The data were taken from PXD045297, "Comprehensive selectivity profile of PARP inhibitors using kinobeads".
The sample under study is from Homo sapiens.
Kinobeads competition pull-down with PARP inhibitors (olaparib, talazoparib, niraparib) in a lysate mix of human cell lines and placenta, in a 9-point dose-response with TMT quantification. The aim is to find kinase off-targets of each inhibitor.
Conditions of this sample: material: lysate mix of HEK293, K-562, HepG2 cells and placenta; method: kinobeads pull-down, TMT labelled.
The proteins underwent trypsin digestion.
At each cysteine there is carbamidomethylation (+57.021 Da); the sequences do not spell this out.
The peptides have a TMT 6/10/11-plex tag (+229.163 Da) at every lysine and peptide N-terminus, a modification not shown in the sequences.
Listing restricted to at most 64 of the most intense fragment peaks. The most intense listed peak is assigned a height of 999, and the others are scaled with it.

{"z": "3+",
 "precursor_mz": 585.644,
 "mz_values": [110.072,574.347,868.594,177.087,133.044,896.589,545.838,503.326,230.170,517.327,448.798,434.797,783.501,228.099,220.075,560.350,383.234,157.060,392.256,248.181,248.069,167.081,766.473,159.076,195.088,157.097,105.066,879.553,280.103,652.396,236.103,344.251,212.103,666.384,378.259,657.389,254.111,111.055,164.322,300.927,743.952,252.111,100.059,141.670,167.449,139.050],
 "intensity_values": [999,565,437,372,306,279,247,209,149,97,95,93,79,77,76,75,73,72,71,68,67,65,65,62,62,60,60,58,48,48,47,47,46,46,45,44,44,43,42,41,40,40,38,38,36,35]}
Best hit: RVLGQLHGGPSSCSA
Assignment confidence: 99%
Calculated monoisotopic mass: 1753.9096 Da | Intensity explained: 75% | Cleavages seen: 7 of 14 | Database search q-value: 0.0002 | Measured neutral mass: 1753.910 Da | Termini: one end was not made by the enzyme | Order not shown by the fragments: R1-Q5, P10-S11, S12-C13, S14-A15
Peak annotations: 110.072 imm(H) | 133.044 imm(C(cam)) | 159.076 y_2-H2O | 177.087 y_2 | 195.088 internal HG | 212.103 internal GGP | 220.075 internal SC-CO | 230.170 tag ion | 248.069 internal SC | 252.111 internal HGG | 392.256 b_5(2+) | 448.798 b_6(2+) | 517.327 b_7(2+) | 545.838 b_8(2+) | 574.347 b_9(2+) | 657.389 b_11-H2O(2+) | 666.384 b_11(2+) | 766.473 b_5-NH3 | 783.501 b_5 | 868.594 a_6 | 879.553 b_6-NH3 | 896.589 b_6